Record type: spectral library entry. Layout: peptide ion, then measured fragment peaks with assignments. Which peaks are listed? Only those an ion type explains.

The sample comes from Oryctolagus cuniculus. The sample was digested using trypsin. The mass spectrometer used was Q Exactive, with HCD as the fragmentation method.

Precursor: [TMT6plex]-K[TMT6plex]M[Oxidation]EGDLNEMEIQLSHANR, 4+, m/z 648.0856
101.0713 23 imm(Q)
102.0553 75 imm(E)
104.0532 57 imm(M)
110.0716 37 imm(H)
175.1187 30 y1
197.1027 11 int. SH-CO
201.1231 10 int. LS
209.1032 17 int. HA
214.1548 13 int. IQ-CO
225.0976 21 int. SH
242.1493 18 int. IQ
249.1323 21 y4 2+
289.1617 17 y2
292.6476 14 y5 2+
360.1984 35 y3
432.2571 15 b3 2+
497.2576 25 y4
518.2812 62 b5 2+
567.2578 10 y5-NH3
574.8217 19 b6 2+
575.3221 24 b6 2+ 13C
584.2907 81 y5
631.8445 70 b7 2+
696.3649 100 b8 2+
761.8826 21 b9 2+
808.4020 25 y7-NH3
825.4325 46 y7
826.4094 36 b10 2+
938.5112 25 y8
971.5612 13 b5-CH4SO
1067.5642 16 y9
Confidence: 99%

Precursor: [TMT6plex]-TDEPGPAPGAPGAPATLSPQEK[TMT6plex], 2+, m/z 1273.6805
226.1180 24 int. PQ
230.1699 83 intact tag
252.1333 11 int. PGP
323.1705 25 int. PGPA
376.2756 59 y1
446.2441 100 b2
451.2295 14 int. PGAPGA
505.3175 22 y2
547.2914 21 a3
575.2884 68 b3
633.3710 10 y3
729.3595 27 b5
730.4301 71 y4
817.4569 48 y5
869.4578 42 a7
897.4468 42 b7
1051.5250 15 b9
1094.5676 15 a10
1122.5570 32 b10
1199.6758 29 y9
1424.7830 21 y12
1425.7858 25 y12 13C
Confidence: 99%